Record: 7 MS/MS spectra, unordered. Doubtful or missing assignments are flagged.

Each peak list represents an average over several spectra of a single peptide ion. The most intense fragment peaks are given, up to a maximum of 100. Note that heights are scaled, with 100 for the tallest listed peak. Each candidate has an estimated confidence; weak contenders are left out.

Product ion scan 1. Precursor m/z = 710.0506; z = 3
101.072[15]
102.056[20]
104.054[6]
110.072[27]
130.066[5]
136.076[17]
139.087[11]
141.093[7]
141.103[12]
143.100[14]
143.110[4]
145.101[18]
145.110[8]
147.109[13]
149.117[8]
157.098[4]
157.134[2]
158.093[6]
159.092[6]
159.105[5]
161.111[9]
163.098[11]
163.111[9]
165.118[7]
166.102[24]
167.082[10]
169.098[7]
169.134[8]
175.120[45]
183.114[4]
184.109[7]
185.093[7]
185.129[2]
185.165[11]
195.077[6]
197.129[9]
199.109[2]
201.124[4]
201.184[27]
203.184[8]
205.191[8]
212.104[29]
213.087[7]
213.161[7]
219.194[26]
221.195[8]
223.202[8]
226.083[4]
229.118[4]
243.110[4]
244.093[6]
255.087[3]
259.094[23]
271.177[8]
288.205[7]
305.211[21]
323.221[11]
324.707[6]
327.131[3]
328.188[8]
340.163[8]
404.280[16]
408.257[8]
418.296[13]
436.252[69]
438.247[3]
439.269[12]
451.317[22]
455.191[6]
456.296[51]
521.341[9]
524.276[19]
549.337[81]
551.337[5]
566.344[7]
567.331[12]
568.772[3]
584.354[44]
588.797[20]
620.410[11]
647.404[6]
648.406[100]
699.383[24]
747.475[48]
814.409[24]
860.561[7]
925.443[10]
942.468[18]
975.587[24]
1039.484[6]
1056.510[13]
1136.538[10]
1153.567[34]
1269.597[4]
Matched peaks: imm(Q) (101.07); imm(M) (104.05); PA-CO internal (141.10); AL-CO internal (157.13); y1-NH3 (158.09); PA internal (169.10); y1 (175.12); PN-CO internal (184.11); DP-CO internal (185.09); AL internal (185.13); LV-CO internal (185.17); ID-CO internal (201.12); PN internal (212.10); DP internal (213.09); LV internal (213.16); ID internal (229.12); NQ internal (243.11); QD internal (244.09); y2-NH3 (271.18); y2 (288.21); whole tag (305.21); DPN internal (327.13); VID internal (328.19); PNQ internal (340.16); a1 (408.26); b1 (436.25); y4-NH3 (439.27); DPNQ internal (455.19); y4 (456.30); a2 (521.34); b2 (549.34); y5-NH3 (567.33); y10-NH3(2+) (568.77); y5 (584.35); a3 (620.41); b3 (648.41); y6 (699.38); b4 (747.48); y7 (814.41); b5 (860.56); y8-NH3 (925.44); y8 (942.47); b6 (975.59); y9-NH3 (1039.48); y9 (1056.51); y10-NH3 (1136.54); y10 (1153.57)
Sequence: [iTRAQ8plex]-MLVVIDPNQDDQPALR (confidence 0.99)
Mods: an iTRAQ 8-plex tag on the N-terminus; Stretches of unproven order: P13-A14

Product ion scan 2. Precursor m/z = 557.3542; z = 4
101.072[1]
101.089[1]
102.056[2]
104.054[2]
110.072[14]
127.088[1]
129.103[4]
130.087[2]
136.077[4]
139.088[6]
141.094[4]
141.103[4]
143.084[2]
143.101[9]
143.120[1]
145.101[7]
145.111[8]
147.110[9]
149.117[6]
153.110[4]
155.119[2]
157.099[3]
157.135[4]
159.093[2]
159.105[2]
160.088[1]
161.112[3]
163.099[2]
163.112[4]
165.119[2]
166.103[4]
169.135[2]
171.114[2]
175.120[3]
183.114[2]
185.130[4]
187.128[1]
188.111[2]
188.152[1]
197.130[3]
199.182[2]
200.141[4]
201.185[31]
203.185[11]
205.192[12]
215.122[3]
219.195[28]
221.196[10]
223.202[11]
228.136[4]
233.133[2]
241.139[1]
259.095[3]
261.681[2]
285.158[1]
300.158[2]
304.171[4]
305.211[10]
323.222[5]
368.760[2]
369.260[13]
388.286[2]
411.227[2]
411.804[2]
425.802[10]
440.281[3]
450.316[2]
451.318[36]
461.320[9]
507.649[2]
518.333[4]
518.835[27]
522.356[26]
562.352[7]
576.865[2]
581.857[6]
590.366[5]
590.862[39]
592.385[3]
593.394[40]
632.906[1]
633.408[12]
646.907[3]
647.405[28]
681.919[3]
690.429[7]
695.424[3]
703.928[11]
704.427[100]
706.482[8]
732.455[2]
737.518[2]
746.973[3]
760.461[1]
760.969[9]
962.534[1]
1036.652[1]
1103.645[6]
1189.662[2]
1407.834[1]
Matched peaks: AA internal (143.08); GL-CO internal (143.12); LA-CO internal (157.14); GL internal (171.11); LA internal (185.13); LN-CO internal (200.14); LN internal (228.14); y2(2+) (261.68); GLN internal (285.16); LAD internal (300.16); whole tag (305.21); b1(2+) (369.26); b2(2+) (425.80); y1 (451.32); b3(2+) (461.32); b4(2+) (518.84); y2 (522.36); b5(2+) (562.35); b6-H2O(2+) (581.86); b6(2+) (590.86); y3 (593.39); b7(2+) (647.41); b8-H2O(2+) (695.42); b8(2+) (704.43); y4 (706.48); b1 (737.52); b9(2+) (760.97); b4 (1036.65); b8 (1407.83)
Sequence: [iTRAQ8plex]-K[iTRAQ8plex]LADSGLNIIAAK[iTRAQ8plex] (confidence 0.99)
Mods: an iTRAQ 8-plex tag on the N-terminus, an iTRAQ 8-plex tag on K1 and an iTRAQ 8-plex tag on K13; Stretches of unproven order: none

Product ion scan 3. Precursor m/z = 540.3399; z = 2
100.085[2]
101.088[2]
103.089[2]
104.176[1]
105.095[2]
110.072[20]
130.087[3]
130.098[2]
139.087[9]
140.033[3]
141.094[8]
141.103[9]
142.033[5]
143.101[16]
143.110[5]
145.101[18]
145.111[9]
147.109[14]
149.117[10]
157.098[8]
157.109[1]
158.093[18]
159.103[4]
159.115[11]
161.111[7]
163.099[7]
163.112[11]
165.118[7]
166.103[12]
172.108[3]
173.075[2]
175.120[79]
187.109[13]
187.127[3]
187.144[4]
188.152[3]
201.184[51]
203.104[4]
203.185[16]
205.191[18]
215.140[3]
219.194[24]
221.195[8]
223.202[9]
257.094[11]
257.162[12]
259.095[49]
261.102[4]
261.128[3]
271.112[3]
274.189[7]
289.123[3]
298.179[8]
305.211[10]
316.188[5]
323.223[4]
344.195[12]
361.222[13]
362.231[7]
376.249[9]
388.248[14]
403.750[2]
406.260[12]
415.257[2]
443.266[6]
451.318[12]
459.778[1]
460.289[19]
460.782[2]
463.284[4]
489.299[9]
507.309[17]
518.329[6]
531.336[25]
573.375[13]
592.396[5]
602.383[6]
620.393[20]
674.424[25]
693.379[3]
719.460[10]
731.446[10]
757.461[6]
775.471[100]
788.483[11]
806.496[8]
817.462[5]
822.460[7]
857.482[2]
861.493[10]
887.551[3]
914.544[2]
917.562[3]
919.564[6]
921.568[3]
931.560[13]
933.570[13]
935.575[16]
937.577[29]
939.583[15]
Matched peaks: y1-H2O (157.11); y1-NH3 (158.09); y1 (175.12); y2-NH3 (257.16); y2 (274.19); whole tag (305.21); y3-NH3 (344.20); y3 (361.22); y3 M+1 (362.23); b1 (406.26); y4-NH3 (443.27); y4 (460.29); b2-H2O (489.30); b2 (507.31); parent-H2O(2+) (531.34); y5 (573.38); a3 (592.40); b3-H2O (602.38); b3 (620.39); y6 (674.42); b4 (719.46); b5-H2O (788.48); b5 (806.50); b6-H2O (887.55)
Sequence: [iTRAQ8plex]-TTIVSVR (confidence 0.99)
Mods: an iTRAQ 8-plex tag on the N-terminus; Stretches of unproven order: none

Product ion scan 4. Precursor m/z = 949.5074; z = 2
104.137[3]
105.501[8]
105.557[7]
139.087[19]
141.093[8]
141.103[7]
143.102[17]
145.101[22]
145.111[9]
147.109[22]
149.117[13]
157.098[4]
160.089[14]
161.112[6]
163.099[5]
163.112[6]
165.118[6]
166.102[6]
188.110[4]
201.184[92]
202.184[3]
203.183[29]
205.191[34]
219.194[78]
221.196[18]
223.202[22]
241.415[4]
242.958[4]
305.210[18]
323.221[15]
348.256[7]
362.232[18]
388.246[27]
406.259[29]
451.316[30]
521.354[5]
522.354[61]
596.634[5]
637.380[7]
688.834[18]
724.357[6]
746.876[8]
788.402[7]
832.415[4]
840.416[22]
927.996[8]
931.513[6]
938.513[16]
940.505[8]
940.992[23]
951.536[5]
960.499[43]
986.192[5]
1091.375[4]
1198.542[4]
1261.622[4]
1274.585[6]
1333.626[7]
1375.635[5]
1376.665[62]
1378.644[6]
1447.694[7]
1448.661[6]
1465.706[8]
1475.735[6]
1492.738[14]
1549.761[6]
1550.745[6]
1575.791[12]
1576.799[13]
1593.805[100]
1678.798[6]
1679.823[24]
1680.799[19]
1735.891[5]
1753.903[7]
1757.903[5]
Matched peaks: whole tag (305.21); b1 (406.26); y1 (451.32); y2 (522.35); y3 (637.38); b10(2+) (688.83); b11(2+) (724.36); y11(2+) (746.88); y6 (938.51); parent-H2O(2+) (940.51); parent-NH3(2+) (940.99); b6 (960.50); b9 (1261.62); b10 (1376.67); y10-NH3 (1378.64); b11 (1447.69); y11-NH3 (1475.74); y11 (1492.74)
Sequence: [iTRAQ8plex]-TPGREDATEDAK[iTRAQ8plex] (confidence 0.90)
Mods: an iTRAQ 8-plex tag on the N-terminus and an iTRAQ 8-plex tag on K12; Stretches of unproven order: P2-D6, A7-E9

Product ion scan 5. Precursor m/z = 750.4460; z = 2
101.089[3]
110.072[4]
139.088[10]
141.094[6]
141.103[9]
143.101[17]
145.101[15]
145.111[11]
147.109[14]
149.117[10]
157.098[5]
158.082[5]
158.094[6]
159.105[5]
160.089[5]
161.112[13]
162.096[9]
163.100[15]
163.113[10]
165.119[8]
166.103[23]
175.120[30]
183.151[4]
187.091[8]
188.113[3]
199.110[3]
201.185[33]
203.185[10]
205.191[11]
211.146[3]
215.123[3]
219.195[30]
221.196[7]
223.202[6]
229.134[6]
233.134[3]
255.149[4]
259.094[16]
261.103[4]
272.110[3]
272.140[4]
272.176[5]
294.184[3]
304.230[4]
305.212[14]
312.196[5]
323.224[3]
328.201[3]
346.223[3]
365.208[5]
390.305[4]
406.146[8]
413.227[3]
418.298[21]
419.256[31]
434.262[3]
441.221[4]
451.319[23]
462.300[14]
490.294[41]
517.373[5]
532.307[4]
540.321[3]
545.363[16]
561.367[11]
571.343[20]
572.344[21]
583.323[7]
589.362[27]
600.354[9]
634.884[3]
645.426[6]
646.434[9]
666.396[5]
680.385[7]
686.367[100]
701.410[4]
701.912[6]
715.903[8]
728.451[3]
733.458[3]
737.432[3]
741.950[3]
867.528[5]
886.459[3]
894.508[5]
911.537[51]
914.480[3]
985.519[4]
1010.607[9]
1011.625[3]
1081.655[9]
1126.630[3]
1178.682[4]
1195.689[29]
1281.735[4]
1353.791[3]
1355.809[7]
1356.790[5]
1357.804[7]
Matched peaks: y1-NH3 (158.09); y1 (175.12); y2-NH3 (272.14); PIT-H2O internal (294.18); whole tag (305.21); PIT internal (312.20); b1 (419.26); a2 (462.30); b2 (490.29); y10-H2O(2+) (532.31); a3 (561.37); b3-H2O (571.34); b3-NH3 (572.34); y5-NH3 (583.32); b3 (589.36); y5 (600.35); y6 (701.41); parent-NH3(2+) (741.95); y8-NH3 (894.51); y8 (911.54); y9 (1010.61); y9 M+1 (1011.63); y10 (1081.66)
Sequence: [iTRAQ8plex]-NAVPITPTLNR (confidence 0.99)
Mods: an iTRAQ 8-plex tag on the N-terminus; Stretches of unproven order: P4-I5, P7-N10

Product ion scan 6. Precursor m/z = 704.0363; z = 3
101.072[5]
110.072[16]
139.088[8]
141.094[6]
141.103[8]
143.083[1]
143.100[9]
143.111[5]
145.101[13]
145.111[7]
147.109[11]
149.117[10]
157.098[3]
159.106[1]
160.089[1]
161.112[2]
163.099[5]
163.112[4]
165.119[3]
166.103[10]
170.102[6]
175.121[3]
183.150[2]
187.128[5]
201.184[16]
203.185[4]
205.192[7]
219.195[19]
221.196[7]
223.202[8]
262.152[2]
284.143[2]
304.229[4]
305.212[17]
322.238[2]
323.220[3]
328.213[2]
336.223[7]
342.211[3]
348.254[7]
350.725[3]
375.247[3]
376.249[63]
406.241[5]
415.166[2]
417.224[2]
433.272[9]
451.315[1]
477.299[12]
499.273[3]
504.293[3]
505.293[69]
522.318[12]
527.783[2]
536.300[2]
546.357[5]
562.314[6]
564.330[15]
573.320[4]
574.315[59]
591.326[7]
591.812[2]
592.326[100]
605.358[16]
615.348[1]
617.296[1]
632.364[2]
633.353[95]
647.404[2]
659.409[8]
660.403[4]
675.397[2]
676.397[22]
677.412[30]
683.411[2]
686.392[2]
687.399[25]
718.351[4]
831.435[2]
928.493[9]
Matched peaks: imm(Q) (101.07); imm(H) (110.07); y1 (175.12); whole tag (305.21); b3(2+) (342.21); b4(2+) (406.24); y3 (417.22); b1 (433.27); b6(2+) (499.27); b7(2+) (527.78); b2 (546.36); b8(2+) (591.81); y5 (617.30); b3 (683.41); y6 (718.35); y7 (831.44); y8 (928.49)
Sequence: [iTRAQ8plex]-QIHQADGQPLTAEQNR (confidence 0.90)
Mods: an iTRAQ 8-plex tag on the N-terminus; Stretches of unproven order: A5-D6, A12-E13, Q14-N15

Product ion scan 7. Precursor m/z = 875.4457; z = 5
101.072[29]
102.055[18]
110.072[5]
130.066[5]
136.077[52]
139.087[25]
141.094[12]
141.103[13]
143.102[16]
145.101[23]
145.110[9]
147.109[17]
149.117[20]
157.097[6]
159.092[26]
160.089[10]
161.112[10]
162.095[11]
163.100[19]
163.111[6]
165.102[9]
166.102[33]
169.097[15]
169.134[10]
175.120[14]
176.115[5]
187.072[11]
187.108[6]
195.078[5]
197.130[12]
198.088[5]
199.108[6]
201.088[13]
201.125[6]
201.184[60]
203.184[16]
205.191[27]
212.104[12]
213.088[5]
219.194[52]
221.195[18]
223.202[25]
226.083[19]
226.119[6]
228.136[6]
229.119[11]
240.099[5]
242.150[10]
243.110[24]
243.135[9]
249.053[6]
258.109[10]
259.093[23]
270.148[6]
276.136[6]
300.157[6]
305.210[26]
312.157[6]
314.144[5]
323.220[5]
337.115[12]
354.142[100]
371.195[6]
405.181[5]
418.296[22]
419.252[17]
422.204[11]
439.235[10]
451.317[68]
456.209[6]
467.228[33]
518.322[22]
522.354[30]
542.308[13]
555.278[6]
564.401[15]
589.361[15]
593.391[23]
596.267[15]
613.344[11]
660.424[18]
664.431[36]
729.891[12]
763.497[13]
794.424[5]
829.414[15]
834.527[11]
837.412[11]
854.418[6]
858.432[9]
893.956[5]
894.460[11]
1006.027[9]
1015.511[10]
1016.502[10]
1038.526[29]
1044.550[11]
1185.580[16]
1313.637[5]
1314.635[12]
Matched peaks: imm(Q) (101.07); imm(E) (102.06); imm(Y) (136.08); VAG internal (228.14); GEA-H2O internal (240.10); AVA internal (242.15); AGN internal (243.11); GEA internal (258.11); PAT internal (270.15); LAD internal (300.16); whole tag (305.21); NQA internal (314.14); b1 (419.25); y1 (451.32); PATGE internal (456.21); b2 (518.32); y2 (522.35); PATGEV internal (555.28); b3 (589.36); y3 (593.39); y4 (664.43); y5 (763.50); y6 (834.53); b6-NH3 (858.43); b8 (1185.58); b9 (1313.64)
Sequence: [iTRAQ8plex]-NVAGNDYFQTTN[Deamidated]PATGEVLADVASGGEAEINQAVAAAK[iTRAQ8plex] (confidence 0.50) or [iTRAQ8plex]-NVAGNDYFQTTNPATGEVLADVASGGEAEIN[Deamidated]QAVAAAK[iTRAQ8plex] (confidence 0.40)
These differ only in where the modification sits.

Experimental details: The sample was obtained from Escherichia coli. Peptide fragmentation: HCD.